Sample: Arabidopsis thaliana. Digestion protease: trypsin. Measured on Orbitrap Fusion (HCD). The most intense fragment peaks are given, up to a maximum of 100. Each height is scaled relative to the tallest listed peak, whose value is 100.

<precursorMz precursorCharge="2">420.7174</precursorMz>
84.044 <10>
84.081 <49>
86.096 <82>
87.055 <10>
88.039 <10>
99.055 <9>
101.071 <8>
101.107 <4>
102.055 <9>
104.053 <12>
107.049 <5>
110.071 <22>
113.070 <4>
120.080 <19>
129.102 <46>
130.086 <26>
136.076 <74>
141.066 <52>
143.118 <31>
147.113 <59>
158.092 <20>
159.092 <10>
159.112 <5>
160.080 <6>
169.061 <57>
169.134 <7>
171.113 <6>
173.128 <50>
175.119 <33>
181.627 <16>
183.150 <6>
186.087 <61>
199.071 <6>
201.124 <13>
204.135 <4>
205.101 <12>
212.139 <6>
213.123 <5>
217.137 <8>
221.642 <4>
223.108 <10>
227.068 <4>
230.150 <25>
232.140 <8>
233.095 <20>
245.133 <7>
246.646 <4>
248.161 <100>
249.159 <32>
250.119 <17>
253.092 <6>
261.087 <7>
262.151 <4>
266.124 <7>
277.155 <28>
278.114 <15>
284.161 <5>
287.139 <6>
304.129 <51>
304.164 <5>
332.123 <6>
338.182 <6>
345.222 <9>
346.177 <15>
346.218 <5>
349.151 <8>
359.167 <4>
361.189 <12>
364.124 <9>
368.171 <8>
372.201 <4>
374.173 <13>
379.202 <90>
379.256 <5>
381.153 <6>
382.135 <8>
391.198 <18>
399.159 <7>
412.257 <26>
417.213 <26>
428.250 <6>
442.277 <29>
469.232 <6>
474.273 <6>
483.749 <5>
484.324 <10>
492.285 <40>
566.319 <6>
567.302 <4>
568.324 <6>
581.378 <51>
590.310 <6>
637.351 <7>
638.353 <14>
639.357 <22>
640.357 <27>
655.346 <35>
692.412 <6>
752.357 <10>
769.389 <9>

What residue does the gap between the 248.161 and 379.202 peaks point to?
gap=131.041; residue=methionine (M); residue mass=131.040

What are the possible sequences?
ANYLMTK - confident

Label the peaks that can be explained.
[(248.161, "y2"), (379.202, "y3"), (86.096, "immonium L/I"), (136.076, "immonium Y"), (186.087, "b2"), (147.113, "y1"), (169.061, "b2-NH3"), (84.081, "immonium K-NH3"), (129.102, "y1-H2O"), (492.285, "y4"), (655.346, "y5"), (249.159, "internal YL-CO"), (277.155, "internal YL"), (130.086, "y1-NH3"), (230.150, "y2-H2O"), (158.092, "a2"), (233.095, "internal MT"), (391.198, "internal NYL"), (250.119, "internal NY-CO"), (278.114, "internal NY"), (346.177, "internal LMT"), (205.101, "internal MT-CO"), (104.053, "immonium M"), (361.189, "y3-H2O"), (752.357, "y6-NH3"), (87.055, "immonium N"), (769.389, "y6"), (217.137, "internal LM-CO"), (349.151, "b3"), (245.133, "internal LM"), (332.123, "b3-NH3"), (474.273, "y4-H2O"), (101.107, "immonium K"), (246.646, "y4^2")]

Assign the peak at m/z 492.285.
The annotation at m/z 492.285 is y4, which stands for the last 4 residues (LMTK), charge 1+.